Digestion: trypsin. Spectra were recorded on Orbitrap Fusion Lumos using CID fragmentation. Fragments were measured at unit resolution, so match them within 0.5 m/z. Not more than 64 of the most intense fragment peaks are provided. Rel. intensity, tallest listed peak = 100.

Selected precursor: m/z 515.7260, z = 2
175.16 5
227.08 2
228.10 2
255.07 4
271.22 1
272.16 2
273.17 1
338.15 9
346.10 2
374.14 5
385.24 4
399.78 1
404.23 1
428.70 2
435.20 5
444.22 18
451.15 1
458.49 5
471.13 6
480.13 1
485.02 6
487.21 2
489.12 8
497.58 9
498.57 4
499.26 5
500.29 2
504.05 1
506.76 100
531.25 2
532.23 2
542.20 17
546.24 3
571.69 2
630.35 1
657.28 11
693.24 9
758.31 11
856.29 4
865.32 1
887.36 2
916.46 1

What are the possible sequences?
(ac)-TETDGFYR
Est. probability: 99%

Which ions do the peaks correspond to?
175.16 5 y1
227.08 2 ?
228.10 2 ?
255.07 4 b2-18
271.22 1 ?
272.16 2 ?
273.17 1 ?
338.15 9 y2
346.10 2 ?
374.14 5 b3
385.24 4 ?
399.78 1 ?
404.23 1 ?
428.70 2 ?
435.20 5 y7-18(2+)
444.22 18 y7(2+)
451.15 1 ?
458.49 5 ?
471.13 6 b4-18
480.13 1 ?
485.02 6 ?
487.21 2 ?
489.12 8 b4
497.58 9 ?
498.57 4 ?
499.26 5 ?
500.29 2 ?
504.05 1 ?
506.76 100 precursor-18(2+)
531.25 2 ?
532.23 2 ?
542.20 17 y4
546.24 3 b5
571.69 2 ?
630.35 1 ?
657.28 11 y5
693.24 9 b6
758.31 11 y6
856.29 4 b7
865.32 1 ?
887.36 2 y7
916.46 1 ?

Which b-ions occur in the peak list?
b3, b4, b5, b6 and b7.

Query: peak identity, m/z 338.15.
Peak at m/z 338.15, assigned y2: the last 2 residues (YR), charge 1+.